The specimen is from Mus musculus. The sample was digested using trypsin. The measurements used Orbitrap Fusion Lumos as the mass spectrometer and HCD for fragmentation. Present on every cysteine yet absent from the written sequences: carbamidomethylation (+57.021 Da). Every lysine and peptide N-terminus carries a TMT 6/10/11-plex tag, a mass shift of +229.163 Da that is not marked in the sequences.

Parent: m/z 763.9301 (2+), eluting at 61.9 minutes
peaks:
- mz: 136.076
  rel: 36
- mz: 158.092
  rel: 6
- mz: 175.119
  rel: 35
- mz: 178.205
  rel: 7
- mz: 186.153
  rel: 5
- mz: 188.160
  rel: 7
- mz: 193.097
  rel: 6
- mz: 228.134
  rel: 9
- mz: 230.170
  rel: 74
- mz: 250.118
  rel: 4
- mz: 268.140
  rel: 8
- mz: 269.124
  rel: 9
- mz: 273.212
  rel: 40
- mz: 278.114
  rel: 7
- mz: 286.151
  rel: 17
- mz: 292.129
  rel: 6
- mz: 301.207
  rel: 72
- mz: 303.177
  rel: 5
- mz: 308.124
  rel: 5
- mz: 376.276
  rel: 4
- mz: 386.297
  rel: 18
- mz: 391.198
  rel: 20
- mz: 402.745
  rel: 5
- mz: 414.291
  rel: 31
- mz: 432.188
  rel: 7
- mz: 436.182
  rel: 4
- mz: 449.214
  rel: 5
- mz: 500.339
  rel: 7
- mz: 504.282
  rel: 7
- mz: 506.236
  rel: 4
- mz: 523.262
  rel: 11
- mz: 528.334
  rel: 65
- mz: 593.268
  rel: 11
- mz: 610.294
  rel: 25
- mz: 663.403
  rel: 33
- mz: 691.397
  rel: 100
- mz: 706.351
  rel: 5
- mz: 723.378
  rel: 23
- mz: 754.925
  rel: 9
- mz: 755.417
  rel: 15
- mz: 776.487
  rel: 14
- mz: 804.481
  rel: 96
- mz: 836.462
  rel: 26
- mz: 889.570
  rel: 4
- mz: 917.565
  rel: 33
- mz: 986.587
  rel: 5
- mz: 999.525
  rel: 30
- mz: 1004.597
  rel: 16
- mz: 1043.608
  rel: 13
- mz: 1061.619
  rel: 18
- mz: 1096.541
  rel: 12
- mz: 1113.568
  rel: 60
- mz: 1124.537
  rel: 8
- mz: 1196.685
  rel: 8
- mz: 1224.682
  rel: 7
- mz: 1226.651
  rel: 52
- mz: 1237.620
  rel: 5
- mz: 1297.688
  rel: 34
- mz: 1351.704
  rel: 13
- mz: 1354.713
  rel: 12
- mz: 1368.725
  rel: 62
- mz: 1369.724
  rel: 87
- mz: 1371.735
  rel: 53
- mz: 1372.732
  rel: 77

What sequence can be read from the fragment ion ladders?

Neutral precursor mass: 1525.846 Da, from m/z 763.9301 at charge 2+.

y series, C-terminal end first, starting from the mass of water plus a proton (19.018):
y1 175.119: +156.101 = R
y2 303.177: +128.058 = Q
y4 523.262: +220.085 = possibly G + Y (order not shown)
y5 610.294: +87.032 = S
y6 723.378: +113.084 = L/I
y7 836.462: +113.084 = L/I
y8 999.525: +163.063 = Y
y9 1113.568: +114.043 = N
y10 1226.651: +113.083 = L/I
What remains between the final y ion and the whole peptide (MH+)? 300.20 = A with the terminal +229.16

b ions: N-terminus first, starting mass one proton (1.007):
b1 301.207: +300.200 = A with the terminal +229.16
b2 414.291: +113.084 = L/I
b3 528.334: +114.043 = N
b4 691.397: +163.063 = Y
b5 804.481: +113.084 = L/I
b6 917.565: +113.084 = L/I
b7 1004.597: +87.032 = S
b8 1061.619: +57.022 = G
b9 1224.682: +163.063 = Y
Remainder from the last b ion to MH+ minus water: 284.16 = possibly Q + R (order not shown)

Peptide match AINYLISGYQR; calc. mass 1525.846 Da. These steps cannot tell L from I.

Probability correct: 0.99
Explained peaks: imm(Y) = 136.076, y1-NH3 = 158.092, y1 = 175.119, internal IN = 228.134, intact tag = 230.170, internal NY-CO = 250.118, a1 = 273.212, internal NY = 278.114, y2-NH3 = 286.151, internal YQ = 292.129, b1 = 301.207, y2 = 303.177, internal SGY = 308.124, a2 = 386.297, internal INY = 391.198, b2 = 414.291, internal SGYQ = 436.182, y3-NH3 = 449.214, a3 = 500.339, internal INYL = 504.282, y4-NH3 = 506.236, y4 = 523.262, b3 = 528.334, y5-NH3 = 593.268, y5 = 610.294, a4 = 663.403, b4 = 691.397, y6-NH3 = 706.351, y6 = 723.378, precursor-H2O++ = 754.925, precursor-NH3++ = 755.417, a5 = 776.487, b5 = 804.481, y7 = 836.462, a6 = 889.570, b6 = 917.565, b7-H2O = 986.587, y8 = 999.525, b7 = 1004.597, b8-H2O = 1043.608, b8 = 1061.619, y9-NH3 = 1096.541, y9 = 1113.568, a9 = 1196.685, b9 = 1224.682, y10 = 1226.651